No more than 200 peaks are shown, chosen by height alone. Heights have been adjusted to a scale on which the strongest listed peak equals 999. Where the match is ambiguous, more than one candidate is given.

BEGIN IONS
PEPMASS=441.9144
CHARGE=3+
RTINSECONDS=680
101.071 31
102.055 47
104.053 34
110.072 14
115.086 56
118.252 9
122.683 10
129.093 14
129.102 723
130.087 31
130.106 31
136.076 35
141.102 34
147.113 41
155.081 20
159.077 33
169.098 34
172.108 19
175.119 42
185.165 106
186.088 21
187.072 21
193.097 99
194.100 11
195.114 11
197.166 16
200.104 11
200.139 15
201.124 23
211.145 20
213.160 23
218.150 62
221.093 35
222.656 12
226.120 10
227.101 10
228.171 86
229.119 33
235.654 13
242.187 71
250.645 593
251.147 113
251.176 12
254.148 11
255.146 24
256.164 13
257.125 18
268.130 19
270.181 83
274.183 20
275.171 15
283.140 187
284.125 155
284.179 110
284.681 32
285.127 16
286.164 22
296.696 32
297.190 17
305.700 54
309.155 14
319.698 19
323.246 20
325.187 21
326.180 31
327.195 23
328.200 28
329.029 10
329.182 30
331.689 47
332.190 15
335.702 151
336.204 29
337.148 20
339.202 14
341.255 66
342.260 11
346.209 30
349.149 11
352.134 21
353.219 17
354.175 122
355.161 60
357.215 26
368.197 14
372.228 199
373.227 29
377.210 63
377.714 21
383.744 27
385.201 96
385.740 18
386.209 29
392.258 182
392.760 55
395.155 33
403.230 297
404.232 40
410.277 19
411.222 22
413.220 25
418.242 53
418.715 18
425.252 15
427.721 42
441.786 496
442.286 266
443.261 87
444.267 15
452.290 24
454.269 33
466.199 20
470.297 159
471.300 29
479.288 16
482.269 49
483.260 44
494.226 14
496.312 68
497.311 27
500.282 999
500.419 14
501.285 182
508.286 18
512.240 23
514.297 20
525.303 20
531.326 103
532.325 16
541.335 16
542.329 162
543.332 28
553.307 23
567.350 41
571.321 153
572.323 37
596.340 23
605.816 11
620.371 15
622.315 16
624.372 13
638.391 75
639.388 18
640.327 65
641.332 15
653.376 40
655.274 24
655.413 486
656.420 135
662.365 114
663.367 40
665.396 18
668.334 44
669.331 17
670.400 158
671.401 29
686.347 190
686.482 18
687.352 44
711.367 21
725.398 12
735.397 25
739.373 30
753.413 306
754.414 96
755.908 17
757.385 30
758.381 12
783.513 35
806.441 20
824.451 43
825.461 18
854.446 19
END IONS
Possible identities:
- LKVEPADAPGQAK: near certain
Modified residues: none | Monoisotopic mass: 1322.7194 Da | Precursor error: +1.5 ppm | Bond coverage: 11 of 12 | Source protein: Carboxyl-terminal protease (Amuc_1631, B2UM07) | Location: 339-351 | Precursor neutral mass: 1322.721 Da | Residues the ladder does not order: L1-K2
What each peak is: 101.071 imm. Q | 102.055 imm. E | 129.102 y1-18 | 130.087 y1-17 | 130.106 y1-18 isotope | 141.102 int PA-28 | 147.113 y1 | 155.081 int PG | 159.077 int AD-28 | 169.098 int PA | 172.108 int QA-28 | 186.088 int GQ | 187.072 int AD | 200.104 int QA | 200.139 y2-18 | 201.124 y2-17 | 218.150 y2 | 226.120 int APG | 227.101 int EP | 228.171 int KV | 229.119 int VE | 235.654 b4^2+ | 242.187 b2 | 250.645 y5^2+ | 251.147 y5^2+ isotope | 257.125 int GQA | 275.171 b5-18^2+ | 283.140 int PGQ | 284.125 int PAD | 284.179 b5^2+ | 284.681 b5^2+ isotope | 285.127 int PAD isotope | 286.164 y6^2+ | 319.698 b6^2+ | 323.246 b3-18 | 328.200 y3-18 | 329.182 y3-17 | 339.202 int KVE-18 | 341.255 b3 | 342.260 b3 isotope | 346.209 y3 | 354.175 int APGQ | 355.161 int PADA | 357.215 int KVE | 377.210 b7^2+ | 377.714 b7^2+ isotope | 403.230 y4 | 404.232 y4 isotope | 418.715 y9-18^2+ | 427.721 y9^2+ | 452.290 b4-18 | 454.269 int KVEP | 470.297 b4 | 471.300 b4 isotope | 483.260 y5-17 | 500.282 y5 | 501.285 y5 isotope | 567.350 b5 | 571.321 y6 | 572.323 y6 isotope | 620.371 b6-18 | 638.391 b6 | 639.388 b6 isotope | 668.334 y7-18 | 669.331 y7-18 isotope | 686.347 y7 | 687.352 y7 isotope | 735.397 b7-18 | 739.373 y8-18 | 753.413 b7 | 754.414 b7 isotope | 757.385 y8 | 806.441 b8-18 | 824.451 b8 | 825.461 b8 isotope
Further peaks fit a co-eluting peptide: GYMLKDR (2+, m/z 441.73): 175.119 y1 | 221.093 b2 | 352.134 b3 | 418.242 y3 | 531.326 y4 | 662.365 y5

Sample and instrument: The sample originates from Akkermansia muciniphila ATCC BAA-835. The sample: strain: MucT (ATCC BAA-835); material: cells; medium: basal medium; treatment: vehicle control; time: 21 h. For digestion, trypsin was used. The measurements used Orbitrap Exploris 480 as the mass spectrometer and HCD for fragmentation.